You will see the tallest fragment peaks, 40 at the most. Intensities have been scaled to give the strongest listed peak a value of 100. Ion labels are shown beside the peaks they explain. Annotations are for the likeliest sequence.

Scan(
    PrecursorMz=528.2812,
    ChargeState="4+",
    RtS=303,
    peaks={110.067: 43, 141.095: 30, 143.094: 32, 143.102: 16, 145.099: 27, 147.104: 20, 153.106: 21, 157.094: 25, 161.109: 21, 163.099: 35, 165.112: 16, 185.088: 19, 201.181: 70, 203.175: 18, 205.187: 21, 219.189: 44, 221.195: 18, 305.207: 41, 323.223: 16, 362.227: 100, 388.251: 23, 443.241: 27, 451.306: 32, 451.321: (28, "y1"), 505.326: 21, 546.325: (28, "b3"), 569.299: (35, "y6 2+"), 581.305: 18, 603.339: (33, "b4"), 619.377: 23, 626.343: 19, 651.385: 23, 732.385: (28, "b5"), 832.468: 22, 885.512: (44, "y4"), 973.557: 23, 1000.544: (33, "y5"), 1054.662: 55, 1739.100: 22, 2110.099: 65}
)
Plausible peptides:
1) [iTRAQ8plex]-GPSGEQIHDYRDK[iTRAQ8plex], 0.99
Error: -5.1 ppm; Bond coverage: 7 of 12; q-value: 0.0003; Order taken from the database: G1-S3, Q6-I7, Y10-D12

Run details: The sample derives from Arachis hypogaea. Sample conditions: run type: fraction series; material: shell; extract: high-pH reversed-phase peptide fraction; itraq channels: mixed treatment conditions. The digesting enzyme was trypsin. Mass spectrometer: TripleTOF 5600.